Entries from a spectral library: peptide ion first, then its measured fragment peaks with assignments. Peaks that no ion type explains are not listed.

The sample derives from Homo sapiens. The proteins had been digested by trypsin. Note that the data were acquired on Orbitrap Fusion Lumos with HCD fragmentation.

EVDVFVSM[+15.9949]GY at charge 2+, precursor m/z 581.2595
120.081 201 "immonium F"
136.076 164 "immonium Y"
182.081 173 "y1"
201.123 999 "a2"
211.108 106 "b2-H2O"
229.118 200 "b2"
239.102 208 "y2"
292.096 99 "int. SM[+15.9949]G"
326.134 200 "b3-H2O"
344.145 140 "b3"
362.171 97 "int. DVF"
386.138 134 "y3"
409.172 75 "y4-CH4SO"
425.203 166 "b4-H2O"
443.213 115 "b4"
461.239 64 "int. VDVF"
473.170 308 "y4"
590.282 127 "b5"
655.309 71 "y6-CH4SO"
719.306 65 "y6"
Est. probability: 99%